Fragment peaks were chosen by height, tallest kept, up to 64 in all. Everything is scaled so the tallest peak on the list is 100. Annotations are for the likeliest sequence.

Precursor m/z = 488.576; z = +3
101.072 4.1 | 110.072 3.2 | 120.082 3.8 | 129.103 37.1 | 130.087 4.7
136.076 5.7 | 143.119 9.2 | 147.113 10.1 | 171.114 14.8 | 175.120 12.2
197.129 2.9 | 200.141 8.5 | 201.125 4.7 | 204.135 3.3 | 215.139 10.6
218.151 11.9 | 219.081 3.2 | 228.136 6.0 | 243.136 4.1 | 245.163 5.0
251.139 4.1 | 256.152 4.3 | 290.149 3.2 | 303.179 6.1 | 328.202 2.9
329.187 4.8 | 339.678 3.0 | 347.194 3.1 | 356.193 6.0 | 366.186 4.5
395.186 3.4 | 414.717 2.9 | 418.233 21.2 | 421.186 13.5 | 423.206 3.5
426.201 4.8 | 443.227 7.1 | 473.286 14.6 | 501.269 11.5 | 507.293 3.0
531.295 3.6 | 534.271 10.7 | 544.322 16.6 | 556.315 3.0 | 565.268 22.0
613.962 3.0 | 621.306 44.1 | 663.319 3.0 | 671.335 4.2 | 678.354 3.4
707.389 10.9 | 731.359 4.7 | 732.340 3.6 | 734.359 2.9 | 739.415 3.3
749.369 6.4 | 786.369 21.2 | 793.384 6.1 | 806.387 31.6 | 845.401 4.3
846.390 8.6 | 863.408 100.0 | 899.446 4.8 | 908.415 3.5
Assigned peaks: 147.113 [y1 +K], 218.151 [y2 +A], 347.194 [y3 +E], 418.233 [y4 +A], 565.268 [y5 +M[Oxidation]], 678.354 [y6 +L], 339.678 [y6²⁺], 793.384 [y7 +D], 908.415 [y8 +D], 200.141 [b2 +AK], 329.187 [b3 +E], 443.227 [b4 +N], 556.315 [b5 +L], 671.335 [b6 +D], 786.369 [b7 +D], 899.446 [b8 +L], 129.103 [y1-H2O], 130.087 [y1-NH3], 201.125 [y2-NH3], 501.269 [y5-CH4SO], 426.201 [b4-NH3]
Rank 1: AKENLDDLM[Oxidation]AEAK - 99%
Modified residues: oxidation on M9
Molecular formula: C60H102N16O24S
Explained intensity: 32%
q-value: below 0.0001
From protein: DUF1490 domain-containing protein (C3Y92_13000, A0A4P6HLL9)
Protein positions: 57-69
Observed mass: 1462.706 Da
Further peaks fit a co-eluting peptide: IGGQSIMDR (2+), giving 171.114 [b2], 175.120 [y1], 228.136 [b3], 290.149 [y2], 356.193 [b4], 421.186 [y3], 534.271 [y4], 621.306 [y5], 749.369 [y6], 806.387 [y7], 863.408 [y8]

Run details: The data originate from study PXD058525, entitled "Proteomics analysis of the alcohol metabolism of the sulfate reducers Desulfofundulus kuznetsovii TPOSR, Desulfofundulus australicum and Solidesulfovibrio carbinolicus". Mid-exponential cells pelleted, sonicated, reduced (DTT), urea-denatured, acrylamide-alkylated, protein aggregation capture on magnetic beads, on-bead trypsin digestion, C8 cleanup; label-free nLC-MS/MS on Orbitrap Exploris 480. The sample: material: cells; genotype: wild type; treatment: electron donor: methanol; dose: 20 mM; medium: sulfate basal medium with cobalt and vitamin B12; time: mid-exponential phase. The sample was digested using trypsin. MS instrument: Orbitrap Exploris 480 | fragmentation: HCD.